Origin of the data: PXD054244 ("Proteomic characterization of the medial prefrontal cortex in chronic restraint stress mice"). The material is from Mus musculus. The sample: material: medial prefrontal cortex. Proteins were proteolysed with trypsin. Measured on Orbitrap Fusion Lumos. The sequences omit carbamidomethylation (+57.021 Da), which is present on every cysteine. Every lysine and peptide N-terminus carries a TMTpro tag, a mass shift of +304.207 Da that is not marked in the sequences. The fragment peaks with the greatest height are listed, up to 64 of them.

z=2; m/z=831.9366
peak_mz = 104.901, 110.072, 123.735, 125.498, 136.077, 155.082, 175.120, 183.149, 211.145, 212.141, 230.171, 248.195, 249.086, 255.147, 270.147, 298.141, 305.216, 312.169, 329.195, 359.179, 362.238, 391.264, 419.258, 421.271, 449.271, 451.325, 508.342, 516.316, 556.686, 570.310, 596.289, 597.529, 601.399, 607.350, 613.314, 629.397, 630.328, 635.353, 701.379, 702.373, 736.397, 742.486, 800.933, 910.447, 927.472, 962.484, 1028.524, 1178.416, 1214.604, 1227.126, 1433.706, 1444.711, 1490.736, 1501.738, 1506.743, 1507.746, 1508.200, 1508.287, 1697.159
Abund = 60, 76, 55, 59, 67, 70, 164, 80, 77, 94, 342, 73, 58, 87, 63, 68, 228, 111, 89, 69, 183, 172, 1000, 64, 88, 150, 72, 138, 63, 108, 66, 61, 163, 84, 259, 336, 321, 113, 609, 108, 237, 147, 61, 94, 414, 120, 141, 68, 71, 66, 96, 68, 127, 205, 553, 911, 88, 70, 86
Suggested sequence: GSWTPEAPGFGPR (confidence 99%)
PTMs: only the fixed ones | Bonds covered: 7 of 12 | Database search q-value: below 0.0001 | Protein: Beclin 1-associated autophagy-related key regulator (Atg14, Q8CDJ3) | Organism: Mus musculus | Neutral mass: 1661.859 Da
Assignments:
175.120  y1
255.147  y2-NH3
298.141  internal PEA
305.216  whole tag
312.169  y3-NH3
329.195  y3
362.238  b1
421.271  a2
449.271  b2
607.350  a3
613.314  y6-NH3
635.353  b3
701.379  y7
736.397  b4
910.447  y9-NH3
927.472  y9
1028.524  y10
1214.604  y11